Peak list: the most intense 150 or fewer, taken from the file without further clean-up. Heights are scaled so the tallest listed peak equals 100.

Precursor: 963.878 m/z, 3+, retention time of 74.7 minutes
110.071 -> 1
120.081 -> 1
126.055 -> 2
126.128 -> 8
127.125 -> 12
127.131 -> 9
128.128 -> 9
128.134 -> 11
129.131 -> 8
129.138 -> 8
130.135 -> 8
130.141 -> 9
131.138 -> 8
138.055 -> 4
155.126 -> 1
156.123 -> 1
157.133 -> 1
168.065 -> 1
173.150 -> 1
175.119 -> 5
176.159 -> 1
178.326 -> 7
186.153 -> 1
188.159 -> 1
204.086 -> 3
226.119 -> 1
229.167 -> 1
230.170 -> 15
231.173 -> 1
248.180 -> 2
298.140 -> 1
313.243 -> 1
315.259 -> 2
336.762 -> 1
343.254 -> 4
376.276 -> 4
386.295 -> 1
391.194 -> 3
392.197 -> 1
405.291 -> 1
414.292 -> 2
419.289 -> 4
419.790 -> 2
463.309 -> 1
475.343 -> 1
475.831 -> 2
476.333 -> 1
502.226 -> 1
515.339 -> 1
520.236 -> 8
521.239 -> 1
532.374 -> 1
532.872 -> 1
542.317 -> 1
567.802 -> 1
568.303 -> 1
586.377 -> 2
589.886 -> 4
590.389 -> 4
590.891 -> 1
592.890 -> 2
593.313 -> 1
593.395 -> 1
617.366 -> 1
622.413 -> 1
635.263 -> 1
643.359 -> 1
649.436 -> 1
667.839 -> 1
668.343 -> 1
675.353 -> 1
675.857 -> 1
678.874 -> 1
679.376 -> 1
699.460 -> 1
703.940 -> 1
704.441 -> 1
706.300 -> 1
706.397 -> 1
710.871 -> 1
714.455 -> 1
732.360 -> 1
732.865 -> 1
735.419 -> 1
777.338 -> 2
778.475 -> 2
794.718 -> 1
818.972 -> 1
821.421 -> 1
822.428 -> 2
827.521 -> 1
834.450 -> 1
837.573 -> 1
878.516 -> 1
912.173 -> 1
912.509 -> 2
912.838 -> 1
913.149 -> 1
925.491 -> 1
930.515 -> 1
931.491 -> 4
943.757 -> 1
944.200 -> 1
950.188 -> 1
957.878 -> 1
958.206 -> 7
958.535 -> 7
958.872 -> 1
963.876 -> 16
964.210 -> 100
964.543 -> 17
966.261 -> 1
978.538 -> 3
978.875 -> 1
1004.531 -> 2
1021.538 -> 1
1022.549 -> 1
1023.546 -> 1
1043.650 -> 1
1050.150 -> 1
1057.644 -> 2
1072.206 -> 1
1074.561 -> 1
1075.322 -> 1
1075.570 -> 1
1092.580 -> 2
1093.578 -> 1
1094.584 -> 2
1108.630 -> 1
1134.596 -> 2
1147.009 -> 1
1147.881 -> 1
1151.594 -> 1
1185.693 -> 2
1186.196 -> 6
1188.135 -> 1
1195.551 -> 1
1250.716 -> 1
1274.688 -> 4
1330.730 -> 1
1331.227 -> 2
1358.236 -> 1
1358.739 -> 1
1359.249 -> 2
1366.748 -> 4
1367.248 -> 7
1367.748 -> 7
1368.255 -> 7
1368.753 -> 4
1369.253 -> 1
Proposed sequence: [+229.1629]-LATALQK[+229.1629]LEEAEK[+229.1629]AADESER, high
Formula: C116[13C]12H216N29[15N]3O42
Calculated mass: 2888.6064 Da
Neutral mass: 2888.612 Da
Residues whose order the peaks leave open: A11-E12, S18-E19
Ions assigned: 126.13 [tag reporter]; 127.13 [tag reporter]; 127.13 [tag reporter]; 128.13 [tag reporter]; 128.13 [tag reporter]; 129.13 [tag reporter]; 129.14 [tag reporter]; 130.14 [tag reporter]; 130.14 [tag reporter]; 131.14 [tag reporter]; 175.12 [y1]; 230.17 [intact tag]; 231.17 [intact tag iso1]; 315.26 [a1]; 343.25 [b1]; 386.30 [a2]; 391.19 [y3]; 392.20 [y3 iso1]; 414.29 [b2]; 502.23 [y4-18]; 515.34 [b3]; 520.24 [y4]; 521.24 [y4 iso1]; 567.80 [y8(2+)]; 568.30 [y8(2+) iso1]; 586.38 [b4]; 592.89 [b7(2+)]; 593.40 [b7(2+) iso1]; 635.26 [y5]; 649.44 [b8(2+)]; 667.84 [y10(2+)]; 668.34 [y10(2+) iso1]; 699.46 [b5]; 706.30 [y6]; 732.36 [y11(2+)]; 732.87 [y11(2+) iso1]; 777.34 [y7]; 778.48 [b10(2+)]; 827.52 [b6]; 878.52 [b12(2+)]; 957.88 [parent-18(3+)]; 958.21 [parent-17(3+)]; 958.54 [parent-17(3+) iso1]; 958.87 [parent-17(3+) iso2]; 963.88 [parent(3+)]; 1023.55 [y14-17(2+)]; 1134.60 [y8]; 1185.69 [b16(2+)]; 1186.20 [b16(2+) iso1]; 1188.14 [y17(2+)]

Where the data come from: The sample analysed here came from Mus musculus. The sample was digested using trypsin. Measurements were performed with Orbitrap Fusion Lumos as the instrument.